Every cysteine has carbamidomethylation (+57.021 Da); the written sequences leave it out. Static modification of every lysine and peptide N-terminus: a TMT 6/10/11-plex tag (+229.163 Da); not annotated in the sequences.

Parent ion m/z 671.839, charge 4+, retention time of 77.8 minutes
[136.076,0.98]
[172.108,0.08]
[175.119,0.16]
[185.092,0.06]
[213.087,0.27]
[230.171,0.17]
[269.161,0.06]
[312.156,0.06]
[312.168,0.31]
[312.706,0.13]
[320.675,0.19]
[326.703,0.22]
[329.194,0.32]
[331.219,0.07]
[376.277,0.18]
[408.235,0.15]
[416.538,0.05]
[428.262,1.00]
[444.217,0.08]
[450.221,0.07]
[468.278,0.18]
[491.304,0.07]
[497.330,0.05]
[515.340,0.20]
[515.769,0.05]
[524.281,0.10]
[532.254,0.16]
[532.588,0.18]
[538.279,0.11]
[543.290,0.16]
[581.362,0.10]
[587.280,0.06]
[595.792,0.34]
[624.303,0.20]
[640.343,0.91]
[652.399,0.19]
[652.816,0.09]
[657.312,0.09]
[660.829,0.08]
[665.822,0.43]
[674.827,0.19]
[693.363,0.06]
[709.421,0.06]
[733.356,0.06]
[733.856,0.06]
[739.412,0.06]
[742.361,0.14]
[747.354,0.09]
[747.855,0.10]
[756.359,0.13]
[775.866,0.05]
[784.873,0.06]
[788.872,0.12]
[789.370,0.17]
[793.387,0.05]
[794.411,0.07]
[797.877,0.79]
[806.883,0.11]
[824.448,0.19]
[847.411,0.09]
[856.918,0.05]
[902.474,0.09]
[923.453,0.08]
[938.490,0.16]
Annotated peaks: 175.119 (y1 +R), 329.194 (y3 +PG), 428.262 (y4 +V), 543.290 (y5 +D), 640.343 (y6 +P), 320.675 (y6^2), 739.412 (y7 +V), 902.474 (y8 +Y), 331.219 (b1 +T), 468.278 (b2 +H), 581.362 (b3 +I), 709.421 (b4 +Q), 824.448 (b5 +D), 938.490 (b6 +N), 538.279 (b7^2 +H), 595.792 (b8^2 +D), 624.303 (b9^2 +G), 416.538 (b9^3), 674.827 (b10^2 +T), 450.221 (b10^3), 756.359 (b11^2 +Y), 806.883 (b12^2 +T), 312.168 (y3-17), 587.280 (b8-17^2), 665.822 (b10-18^2), 747.354 (b11-18^2), 797.877 (b12-18^2), 847.411 (b13-18^2), 185.092 (internal PD-28), 213.087 (internal PD), 312.156 (internal VPD), 136.076 (imm(Y)), 230.171 (cleaved tag), 747.855 (b11-18^2 iso1)
Proposed sequence: THIQDNHDGTYTVAYVPDVPGR
Chance of being right: 99%
Molecular formula: C115[13C]4H179N32[15N]O38 | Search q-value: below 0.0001 | Source protein: Filamin-A (Flna, Q8BTM8) | Protein positions: 1594-1615 | Protein's organism: Mus musculus | Order not fixed by the main ion series: V13-A14, P20-G21

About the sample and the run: The origin of the sample is Mus musculus. Sample conditions: material: spinal cord, Triton X-100 insoluble fraction; extract: 0.5% Triton X-100 insoluble fraction. The digesting enzyme was trypsin. Instrument | Orbitrap Fusion Lumos.